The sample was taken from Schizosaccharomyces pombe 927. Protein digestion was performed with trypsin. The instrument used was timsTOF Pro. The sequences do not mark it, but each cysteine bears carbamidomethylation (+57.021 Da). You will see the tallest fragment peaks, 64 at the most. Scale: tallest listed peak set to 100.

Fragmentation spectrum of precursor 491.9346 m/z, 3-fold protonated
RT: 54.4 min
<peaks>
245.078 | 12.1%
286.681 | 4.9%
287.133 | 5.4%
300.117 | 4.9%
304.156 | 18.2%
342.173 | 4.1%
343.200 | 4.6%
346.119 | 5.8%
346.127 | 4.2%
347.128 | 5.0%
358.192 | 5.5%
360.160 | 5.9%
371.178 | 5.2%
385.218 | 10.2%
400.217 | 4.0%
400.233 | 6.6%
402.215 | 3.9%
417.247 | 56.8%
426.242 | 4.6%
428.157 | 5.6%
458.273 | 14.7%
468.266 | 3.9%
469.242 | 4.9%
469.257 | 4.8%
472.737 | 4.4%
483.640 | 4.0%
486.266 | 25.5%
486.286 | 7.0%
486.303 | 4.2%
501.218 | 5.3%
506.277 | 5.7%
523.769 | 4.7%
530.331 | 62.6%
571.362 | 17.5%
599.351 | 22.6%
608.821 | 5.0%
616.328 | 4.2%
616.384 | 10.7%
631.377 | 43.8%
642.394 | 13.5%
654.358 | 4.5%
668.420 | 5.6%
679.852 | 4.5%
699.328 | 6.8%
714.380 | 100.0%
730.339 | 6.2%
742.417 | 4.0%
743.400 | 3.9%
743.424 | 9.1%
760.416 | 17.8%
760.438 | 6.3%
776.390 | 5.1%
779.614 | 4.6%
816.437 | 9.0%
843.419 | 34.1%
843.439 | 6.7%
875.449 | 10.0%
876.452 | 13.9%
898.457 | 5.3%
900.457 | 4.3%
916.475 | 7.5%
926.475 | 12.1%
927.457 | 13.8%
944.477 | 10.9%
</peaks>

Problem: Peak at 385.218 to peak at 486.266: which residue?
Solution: The observed gap, 101.048, agrees with the residue mass of threonine (T), 101.048.

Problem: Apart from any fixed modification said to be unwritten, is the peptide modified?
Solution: No, none to report.

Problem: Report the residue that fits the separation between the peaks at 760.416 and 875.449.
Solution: Difference 115.033, in line with aspartate (D) (residue mass 115.027).

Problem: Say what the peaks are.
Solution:
y2 +ER 304.156
y3 +I 417.247
y4 +I 530.331
y5 +T 631.377
y6 +E 760.416
y7 +D 875.449
b3 +VRE 385.218
b4 +T 486.266
b5 +I 599.351
b6 +D 714.380
b7 +E 843.419
b8 +T 944.477
b8++ 472.737
y2-NH3 287.133
y3-NH3 400.217
y6-H2O 742.417
y6-NH3 743.400
b4-NH3 469.242
b8-NH3 927.457
a4 458.273
a8 916.475
int(DE) 245.078

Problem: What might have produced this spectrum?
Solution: VRETIDETIIER
Confidence in the match: firm, 99%

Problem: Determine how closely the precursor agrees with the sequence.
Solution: Compared with the calculated m/z (491.9351), the error amounts to -1.0 ppm.

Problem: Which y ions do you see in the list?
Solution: y2, y3, y4, y5, y6 and y7.

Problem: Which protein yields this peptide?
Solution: Stress response protein ish1 (ish1, Q9Y7X6), residues 449 to 460.